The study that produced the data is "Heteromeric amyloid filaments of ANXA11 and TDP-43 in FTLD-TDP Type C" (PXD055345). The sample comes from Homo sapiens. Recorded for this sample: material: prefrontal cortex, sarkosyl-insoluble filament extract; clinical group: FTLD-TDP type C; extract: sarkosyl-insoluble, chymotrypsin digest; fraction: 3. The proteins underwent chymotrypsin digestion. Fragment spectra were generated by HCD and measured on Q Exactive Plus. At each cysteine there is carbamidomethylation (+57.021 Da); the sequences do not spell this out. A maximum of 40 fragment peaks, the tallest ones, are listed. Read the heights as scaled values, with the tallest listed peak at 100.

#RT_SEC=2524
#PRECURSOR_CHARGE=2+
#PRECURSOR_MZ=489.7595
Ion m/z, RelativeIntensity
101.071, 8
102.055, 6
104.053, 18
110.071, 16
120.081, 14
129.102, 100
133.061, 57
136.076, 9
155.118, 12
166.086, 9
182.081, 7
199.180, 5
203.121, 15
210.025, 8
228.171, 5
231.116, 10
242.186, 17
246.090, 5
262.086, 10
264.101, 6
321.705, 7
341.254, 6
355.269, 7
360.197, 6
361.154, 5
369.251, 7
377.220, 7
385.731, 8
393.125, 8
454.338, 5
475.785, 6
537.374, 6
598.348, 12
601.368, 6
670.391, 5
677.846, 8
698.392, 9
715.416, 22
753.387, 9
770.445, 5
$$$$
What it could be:
1) LKIVM[Oxidation]NMN | high, 99%
PTMs: oxidation on M5
Molecular formula: C41H75N11O12S2
Bond coverage: 6 of 7
Protein match: Very-long-chain 3-oxoacyl-CoA reductase (HSD17B12, Q53GQ0)
Residues: 291-298
Protein's organism: Homo sapiens
Measured neutral mass: 977.504 Da
Order not fixed by the main ion series: L1-K2
Annotated peaks:
- y1, 133.061
- y2, 264.101
- b2, 242.186
- b3, 355.269
- b4, 454.338
- b5, 601.368
- b6, 715.416
- y2-H2O, 246.090
- b5-CH4SO, 537.374
- b6-NH3, 698.392
- KIV internal, 341.254
- IVM[Oxidation] internal, 360.197
- VM[Oxidation]N internal, 361.154
- M[Oxidation]NM internal, 393.125
- imm M, 104.053